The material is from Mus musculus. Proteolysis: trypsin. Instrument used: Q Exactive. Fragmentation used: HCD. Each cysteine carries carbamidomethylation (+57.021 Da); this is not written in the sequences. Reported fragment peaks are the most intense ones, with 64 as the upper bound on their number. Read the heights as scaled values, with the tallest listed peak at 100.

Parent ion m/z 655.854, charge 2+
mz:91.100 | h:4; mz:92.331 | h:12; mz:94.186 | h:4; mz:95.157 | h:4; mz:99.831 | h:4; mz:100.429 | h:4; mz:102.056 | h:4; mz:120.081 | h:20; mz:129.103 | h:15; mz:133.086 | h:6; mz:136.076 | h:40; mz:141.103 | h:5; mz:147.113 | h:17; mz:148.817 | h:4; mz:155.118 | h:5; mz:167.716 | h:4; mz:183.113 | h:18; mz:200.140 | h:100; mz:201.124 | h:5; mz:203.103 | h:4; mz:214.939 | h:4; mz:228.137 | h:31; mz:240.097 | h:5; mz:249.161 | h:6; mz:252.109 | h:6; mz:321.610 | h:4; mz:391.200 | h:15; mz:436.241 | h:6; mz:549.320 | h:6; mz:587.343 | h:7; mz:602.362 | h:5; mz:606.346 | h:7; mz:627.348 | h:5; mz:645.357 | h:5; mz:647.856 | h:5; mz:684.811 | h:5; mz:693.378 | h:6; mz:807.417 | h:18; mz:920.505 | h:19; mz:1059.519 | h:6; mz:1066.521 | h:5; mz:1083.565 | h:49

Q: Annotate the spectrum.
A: 147.113 (y1 +K), 436.241 (y4 +TST), 549.320 (y5 +L), 606.346 (y6 +G), 693.378 (y7 +S), 807.417 (y8 +N), 920.505 (y9 +L), 1083.565 (y10 +Y), 228.137 (b2 +NI), 391.200 (b3 +Y), 129.103 (y1-H2O), 200.140 (a2), 136.076 (Imm-Y)

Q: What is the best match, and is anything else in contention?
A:
  NIYLNSGLTSTK | 99%

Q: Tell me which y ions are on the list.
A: y1, y4, y5, y6, y7, y8, y9 and y10.

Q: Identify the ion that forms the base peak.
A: Ion a2 is the peak at m/z 200.140: the first 2 residues (NI), charge 1+, minus CO.

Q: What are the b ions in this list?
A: b2 and b3.